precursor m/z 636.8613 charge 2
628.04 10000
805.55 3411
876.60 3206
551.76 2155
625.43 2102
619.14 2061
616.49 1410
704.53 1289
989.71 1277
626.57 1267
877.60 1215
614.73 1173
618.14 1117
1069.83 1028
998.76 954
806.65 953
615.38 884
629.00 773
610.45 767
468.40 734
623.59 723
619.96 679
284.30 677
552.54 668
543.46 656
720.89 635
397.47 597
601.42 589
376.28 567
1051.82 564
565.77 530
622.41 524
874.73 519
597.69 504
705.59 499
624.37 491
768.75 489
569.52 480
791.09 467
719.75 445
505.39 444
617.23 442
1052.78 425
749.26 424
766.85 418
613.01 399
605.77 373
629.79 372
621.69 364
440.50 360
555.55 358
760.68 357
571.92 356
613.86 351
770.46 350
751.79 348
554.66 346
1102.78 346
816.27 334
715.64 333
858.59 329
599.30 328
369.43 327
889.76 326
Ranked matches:
1. AVLLATAQETAGK	99%
Modified residues: none; Formula: C55H97N15O19; Calculated monoisotopic mass: 1271.7085 Da; Cleavages seen: 9 of 12; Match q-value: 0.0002; From protein: Uncharacterized protein (SELMODRAFT_80994, D8QYQ2); Location: 61-73; Organism: Selaginella moellendorffii; Precursor neutral mass: 1271.708 Da; Order taken from the database: A1-V2, A7-Q8, G12-K13
Peak identities:
| m/z | ion |
|---|---|
| 376.28 | y4 |
| 505.39 | y5 +E |
| 704.53 | y7 +AQ |
| 805.55 | y8 +T |
| 876.60 | y9 +A |
| 989.71 | y10 +L |
| 1102.78 | y11 +L |
| 284.30 | b3 +AVL |
| 397.47 | b4 +L |
| 468.40 | b5 +A |
| 569.52 | b6 +T |
| 768.75 | b8 +AQ |
| 998.76 | b10 +ET |
| 1069.83 | b11 +A |
| 615.38 | y6-H2O |
| 616.49 | y6-NH3 |
| 858.59 | y9-H2O |
| 1051.82 | b11-H2O |
| 369.43 | a4 |
| 440.50 | a5 |
| 628.04 | prec-H2O(2+) |
| 705.59 | y7 isotope |
| 806.65 | y8 isotope |
| 877.60 | y9 isotope |

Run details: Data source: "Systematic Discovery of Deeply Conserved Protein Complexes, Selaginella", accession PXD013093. This one is from Selaginella moellendorffii. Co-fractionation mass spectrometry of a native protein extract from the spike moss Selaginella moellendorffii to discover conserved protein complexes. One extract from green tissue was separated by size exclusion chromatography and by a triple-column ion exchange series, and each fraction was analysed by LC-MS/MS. Enzymatic digestion was performed using trypsin. The spectra were recorded on Orbitrap Fusion Lumos. Fragment tolerance: 0.5 m/z.